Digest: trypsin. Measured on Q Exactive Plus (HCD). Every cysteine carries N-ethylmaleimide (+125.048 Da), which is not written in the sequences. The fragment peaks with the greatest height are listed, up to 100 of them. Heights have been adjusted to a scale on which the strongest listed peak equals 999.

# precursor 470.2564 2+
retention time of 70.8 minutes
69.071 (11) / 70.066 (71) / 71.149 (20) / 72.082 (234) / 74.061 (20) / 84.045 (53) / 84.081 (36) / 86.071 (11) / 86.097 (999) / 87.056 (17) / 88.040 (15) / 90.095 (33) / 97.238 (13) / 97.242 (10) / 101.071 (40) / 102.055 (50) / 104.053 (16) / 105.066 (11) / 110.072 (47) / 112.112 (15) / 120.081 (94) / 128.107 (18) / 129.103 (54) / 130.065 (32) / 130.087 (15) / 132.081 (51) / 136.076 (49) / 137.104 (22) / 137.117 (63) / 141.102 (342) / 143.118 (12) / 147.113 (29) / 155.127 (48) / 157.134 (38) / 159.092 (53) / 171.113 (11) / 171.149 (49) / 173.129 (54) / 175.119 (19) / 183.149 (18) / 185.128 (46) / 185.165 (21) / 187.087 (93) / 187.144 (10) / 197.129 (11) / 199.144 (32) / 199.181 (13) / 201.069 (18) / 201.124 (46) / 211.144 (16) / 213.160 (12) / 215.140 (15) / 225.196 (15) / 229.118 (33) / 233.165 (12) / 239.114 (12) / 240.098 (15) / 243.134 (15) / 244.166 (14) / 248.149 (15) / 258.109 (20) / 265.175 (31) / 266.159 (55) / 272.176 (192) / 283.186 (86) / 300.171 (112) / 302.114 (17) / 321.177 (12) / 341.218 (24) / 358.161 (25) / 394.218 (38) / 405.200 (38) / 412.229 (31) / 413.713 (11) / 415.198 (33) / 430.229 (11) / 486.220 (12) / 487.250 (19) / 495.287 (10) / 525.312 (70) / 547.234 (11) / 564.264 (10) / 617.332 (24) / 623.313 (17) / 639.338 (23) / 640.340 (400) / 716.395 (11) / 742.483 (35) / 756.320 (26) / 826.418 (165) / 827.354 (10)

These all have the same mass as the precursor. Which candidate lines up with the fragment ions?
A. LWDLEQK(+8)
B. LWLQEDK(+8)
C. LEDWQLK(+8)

It's A: LWDLEQK(+8).

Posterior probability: 99%
Labelled peaks: 84.045 imm(E-H2O); 86.097 imm(L/I); 88.040 imm(D); 101.071 imm(Q); 102.055 imm(E); 137.117 y1-H2O; 155.127 y1; 159.092 imm(W); 201.124 internal DL-CO; 215.140 internal LE-CO; 229.118 internal DL; 240.098 internal EQ-H2O; 243.134 internal LE; 258.109 internal EQ; 265.175 y2-H2O; 266.159 y2-NH3; 272.176 a2; 283.186 y2; 300.171 b2; 302.114 internal WD; 358.161 internal DLE; 394.218 y3-H2O; 405.200 y6-NH3(2+); 412.229 y3; 413.713 y6(2+); 415.198 b3; 486.220 internal DLEQ; 525.312 y4; 623.313 y5-NH3; 640.340 y5; 826.418 y6